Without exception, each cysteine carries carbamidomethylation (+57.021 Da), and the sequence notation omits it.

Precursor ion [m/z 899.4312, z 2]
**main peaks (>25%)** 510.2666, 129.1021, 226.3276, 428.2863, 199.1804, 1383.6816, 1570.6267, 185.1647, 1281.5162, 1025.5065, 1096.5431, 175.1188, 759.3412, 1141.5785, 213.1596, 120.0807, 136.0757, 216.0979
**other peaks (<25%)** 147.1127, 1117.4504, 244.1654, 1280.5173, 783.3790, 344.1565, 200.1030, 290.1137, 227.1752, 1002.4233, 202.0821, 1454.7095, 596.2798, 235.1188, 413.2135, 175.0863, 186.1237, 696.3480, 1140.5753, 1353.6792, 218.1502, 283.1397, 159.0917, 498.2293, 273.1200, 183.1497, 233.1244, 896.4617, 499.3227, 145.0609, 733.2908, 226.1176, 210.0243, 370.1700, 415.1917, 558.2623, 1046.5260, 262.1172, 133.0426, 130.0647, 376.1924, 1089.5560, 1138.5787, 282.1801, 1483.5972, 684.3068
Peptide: SGAQATWAELSWPHEK
Estimated confidence: 99%
Monoisotopic mass: 1796.8482 Da
Precursor error: -0.2 ppm
Intensity explained: 35%
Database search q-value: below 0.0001
Protein's organism: Rattus norvegicus
Order taken from the database: S1-G2, T6-W7, H14-E15
Peak annotations:
129.1021,y1-18
145.0609,b2
147.1127,y1
159.0917,Imm-W
216.0979,b3
344.1565,b4
413.2135,y3
415.1917,b5
498.2293,b6-18
510.2666,y4
684.3068,b7-18
696.3480,y5
783.3790,y6
896.4617,y7
1025.5065,y8
1096.5431,y9
1383.6816,y11
1454.7095,y12

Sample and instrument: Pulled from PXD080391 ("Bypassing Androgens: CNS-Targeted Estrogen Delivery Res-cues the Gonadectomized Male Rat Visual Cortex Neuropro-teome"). organism=Rattus norvegicus. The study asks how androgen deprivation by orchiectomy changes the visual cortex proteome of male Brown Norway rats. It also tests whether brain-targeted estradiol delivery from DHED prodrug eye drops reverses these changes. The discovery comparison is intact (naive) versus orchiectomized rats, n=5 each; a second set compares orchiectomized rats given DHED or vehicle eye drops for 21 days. Sample details: strain: Brown Norway; material: visual cortex; treatment: orchiectomy. Protein cleavage by trypsin. The peptides were measured on Orbitrap Exploris 480.